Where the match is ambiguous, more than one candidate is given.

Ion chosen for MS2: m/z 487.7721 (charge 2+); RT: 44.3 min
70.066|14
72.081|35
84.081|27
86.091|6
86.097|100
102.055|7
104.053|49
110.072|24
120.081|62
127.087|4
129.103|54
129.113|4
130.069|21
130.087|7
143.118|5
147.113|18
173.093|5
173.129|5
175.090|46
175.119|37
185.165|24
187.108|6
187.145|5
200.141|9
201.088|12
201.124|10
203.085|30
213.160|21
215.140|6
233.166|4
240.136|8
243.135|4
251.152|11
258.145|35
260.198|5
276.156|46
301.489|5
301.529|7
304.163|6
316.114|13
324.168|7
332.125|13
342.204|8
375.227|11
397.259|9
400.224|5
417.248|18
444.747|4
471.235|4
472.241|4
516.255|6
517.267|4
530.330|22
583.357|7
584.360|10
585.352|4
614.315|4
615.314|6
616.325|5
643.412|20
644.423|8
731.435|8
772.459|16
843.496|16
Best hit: MAELLLER
Chance of being right: 99%
Elemental formula: C42H75N11O13S | Calculated mass: 973.5267 Da | Precursor error: +3.1 ppm | Bonds covered: 7 of 7 | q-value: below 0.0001 | Taxon: Streptomyces peucetius | Neutral mass: 973.530 Da | Residues the ladder does not order: none
Marked peaks:
86.097 immonium L/I
104.053 immonium M
175.090 a2
175.119 y1
203.085 b2
530.330 y4
643.412 y5
417.248 y3
772.459 y6
843.496 y7
332.125 b3
102.055 immonium E
304.163 y2
400.224 y3-NH3
129.113 immonium R

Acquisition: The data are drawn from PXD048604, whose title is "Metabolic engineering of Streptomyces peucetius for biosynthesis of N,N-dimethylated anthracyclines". The origin of the sample is Streptomyces peucetius subsp. caesius. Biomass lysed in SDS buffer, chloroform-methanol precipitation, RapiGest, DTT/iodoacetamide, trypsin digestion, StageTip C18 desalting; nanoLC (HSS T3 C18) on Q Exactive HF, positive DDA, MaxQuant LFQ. Cleavage enzyme: trypsin. Fragment spectra were generated by HCD and measured on Q Exactive HF.